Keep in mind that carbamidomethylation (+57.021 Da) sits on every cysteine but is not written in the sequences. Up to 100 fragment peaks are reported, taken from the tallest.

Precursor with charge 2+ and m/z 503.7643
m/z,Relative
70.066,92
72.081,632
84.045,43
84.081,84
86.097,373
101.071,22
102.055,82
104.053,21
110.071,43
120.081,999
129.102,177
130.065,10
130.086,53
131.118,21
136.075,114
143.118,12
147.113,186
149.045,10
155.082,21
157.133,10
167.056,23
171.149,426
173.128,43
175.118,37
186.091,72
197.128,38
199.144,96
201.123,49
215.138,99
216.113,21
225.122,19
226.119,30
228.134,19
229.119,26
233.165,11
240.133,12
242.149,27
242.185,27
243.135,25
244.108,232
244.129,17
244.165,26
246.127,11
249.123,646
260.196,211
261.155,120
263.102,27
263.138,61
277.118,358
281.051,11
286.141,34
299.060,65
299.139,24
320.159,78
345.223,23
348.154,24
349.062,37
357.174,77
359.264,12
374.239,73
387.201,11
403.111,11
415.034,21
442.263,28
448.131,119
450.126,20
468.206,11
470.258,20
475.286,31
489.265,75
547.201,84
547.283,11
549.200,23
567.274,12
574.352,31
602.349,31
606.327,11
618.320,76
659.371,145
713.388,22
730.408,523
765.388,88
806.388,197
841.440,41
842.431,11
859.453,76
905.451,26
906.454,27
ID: FEAGLDLNK
ID confidence: 0.99
Also possible: nothing close
Mods: none | Chemical formula: C45H71N11O15 | Monoisotopic mass: 1005.5131 Da | Precursor error: +0.9 ppm | Bond coverage: 8 of 8 | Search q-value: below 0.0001 | Protein: Apolipophorin (NEZAVI_LOCUS2652, A0A9P0E3J0) | Position in protein: 2186-2194 | Organism: Nezara viridula | Measured neutral mass: 1005.514 Da
Ion assignments: 84.045 = E-H2O immonium; 84.081 = K-NH3 immonium; 86.097 = L/I immonium; 102.055 = E immonium; 120.081 = F immonium; 129.102 = y1-H2O; 130.086 = y1-NH3; 147.113 = y1; 201.123 = int LD-CO; 228.134 = int LN; 229.119 = int LD; 242.149 = int AGL; 244.129 = y2-NH3; 249.123 = a2; 261.155 = y2; 277.118 = b2; 286.141 = int GLD; 320.159 = a3; 348.154 = b3; 357.174 = int AGLD; 374.239 = y3; 489.265 = y4; 602.349 = y5; 659.371 = y6; 713.388 = y7-NH3; 730.408 = y7; 841.440 = y8-H2O; 842.431 = y8-NH3; 859.453 = y8

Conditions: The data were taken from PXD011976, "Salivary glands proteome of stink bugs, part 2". Origin (species): Nezara viridula. Protease: trypsin. Analysis was carried out on Q Exactive Plus.